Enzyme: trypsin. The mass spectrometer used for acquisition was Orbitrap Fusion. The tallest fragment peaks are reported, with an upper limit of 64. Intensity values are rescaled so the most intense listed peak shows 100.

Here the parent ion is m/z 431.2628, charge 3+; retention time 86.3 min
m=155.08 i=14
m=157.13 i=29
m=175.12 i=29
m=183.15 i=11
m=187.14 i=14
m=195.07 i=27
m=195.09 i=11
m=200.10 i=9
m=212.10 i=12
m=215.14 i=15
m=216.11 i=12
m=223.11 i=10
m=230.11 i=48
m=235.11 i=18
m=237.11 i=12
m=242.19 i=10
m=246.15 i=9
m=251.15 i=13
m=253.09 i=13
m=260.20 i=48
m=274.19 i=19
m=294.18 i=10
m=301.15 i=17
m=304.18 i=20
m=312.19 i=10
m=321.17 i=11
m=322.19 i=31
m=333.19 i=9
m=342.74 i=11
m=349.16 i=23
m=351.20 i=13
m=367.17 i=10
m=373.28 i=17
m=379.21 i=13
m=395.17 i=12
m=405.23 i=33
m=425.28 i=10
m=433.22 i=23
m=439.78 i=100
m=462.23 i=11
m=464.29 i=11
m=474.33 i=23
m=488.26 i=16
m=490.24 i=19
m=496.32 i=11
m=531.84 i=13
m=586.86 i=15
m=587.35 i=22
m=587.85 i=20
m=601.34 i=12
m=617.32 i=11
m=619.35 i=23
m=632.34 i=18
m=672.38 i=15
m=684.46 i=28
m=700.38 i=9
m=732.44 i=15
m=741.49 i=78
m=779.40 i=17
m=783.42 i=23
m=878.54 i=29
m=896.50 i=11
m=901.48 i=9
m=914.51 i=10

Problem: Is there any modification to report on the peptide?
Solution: No reportable modification.

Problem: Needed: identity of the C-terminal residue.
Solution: K (lysine).

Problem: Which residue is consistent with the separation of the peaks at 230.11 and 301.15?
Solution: The match is alanine (A): gap 71.04, residue mass 71.04.

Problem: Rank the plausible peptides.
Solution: TQAIHGPLTLLK
Assignment confidence: very strong, 99%

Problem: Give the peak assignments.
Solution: 155.08 GP internal, 187.14 y3^2+, 195.09 HG internal, 200.10 QA internal, 212.10 b2-H2O, 215.14 LT internal, 230.11 b2, 242.19 y2-H2O, 251.15 IH internal, 260.20 y2, 294.18 PLT-H2O internal, 301.15 b3, 312.19 PLT internal, 322.19 AIH internal, 342.74 y6^2+, 373.28 y3, 379.21 AIHG internal, 425.28 PLTL internal, 439.78 y8^2+, 474.33 y4, 496.32 y9^2+, 531.84 y10^2+, 586.86 y11-H2O^2+, 587.35 y11-NH3^2+, 684.46 y6, 741.49 y7, 878.54 y8, 901.48 b9-H2O